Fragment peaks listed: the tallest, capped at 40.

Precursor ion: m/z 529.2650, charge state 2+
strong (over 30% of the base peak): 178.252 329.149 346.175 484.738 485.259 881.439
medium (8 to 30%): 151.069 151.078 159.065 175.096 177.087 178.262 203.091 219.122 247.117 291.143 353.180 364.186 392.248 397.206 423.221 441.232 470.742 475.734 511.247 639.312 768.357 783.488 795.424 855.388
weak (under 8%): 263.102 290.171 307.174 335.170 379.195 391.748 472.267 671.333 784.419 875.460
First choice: FDKTFEISA (99%)
Modified residues: none; Theoretical neutral mass: 1056.5128 Da; Mass error: +2.5 ppm; Explained intensity: 26%; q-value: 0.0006; Taxon: Homo sapiens; Precursor neutral mass: 1056.515 Da; Order taken from the database: F1-D2, K3-F5
Assignments:
ion	m/z
y2	177.087
b2	263.102
y3	290.171
b8-H2O++	475.734
b8++	484.738
b5	639.312
b6	768.357
y7	795.424
b7	881.439

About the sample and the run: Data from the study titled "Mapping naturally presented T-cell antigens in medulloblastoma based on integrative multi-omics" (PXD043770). The sample was obtained from Homo sapiens. Conditions of this sample: material: brain tumor tissue; clinical group: medulloblastoma; extract: HLA class I immunoprecipitation (W6/32). No protease digestion was performed before the peptides were measured. The spectra come from Orbitrap Fusion Lumos, and fragmentation was by CID.